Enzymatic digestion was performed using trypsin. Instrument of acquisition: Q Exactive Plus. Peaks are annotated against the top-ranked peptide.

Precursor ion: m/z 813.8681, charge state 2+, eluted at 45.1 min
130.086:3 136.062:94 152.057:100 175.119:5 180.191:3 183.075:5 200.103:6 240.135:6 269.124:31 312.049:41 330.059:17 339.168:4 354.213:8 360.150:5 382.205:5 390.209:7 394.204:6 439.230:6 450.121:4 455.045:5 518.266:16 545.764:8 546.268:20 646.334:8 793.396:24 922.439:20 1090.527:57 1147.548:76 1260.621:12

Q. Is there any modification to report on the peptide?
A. Yes, namely phosphorylation on S3.

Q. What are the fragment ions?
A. y1+ = 175.119 | y3+ = 390.209 | y5+ = 518.266 | y7+ = 793.396 | y8+ = 922.439 | y10+ = 1090.527 | y10++ = 545.764 | y11+ = 1147.548 | b2+ = 200.103 | b2-NH3+ = 183.075 | b3-H3PO4+ = 269.124 | b4-H3PO4+ = 382.205 | b5-H3PO4+ = 439.230

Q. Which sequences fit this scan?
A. AQS[Phospho]LGPAEFQGASQR (prob. 99%)

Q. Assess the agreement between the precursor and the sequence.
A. The theoretical value, m/z 813.8672, yields a relative error of +1.1 ppm.

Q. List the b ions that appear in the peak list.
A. b2.

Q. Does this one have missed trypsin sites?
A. No, none.

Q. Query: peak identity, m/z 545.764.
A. What appears at m/z 545.764 is y10++, namely the last 10 residues (PAEFQGASQR), charge 2+.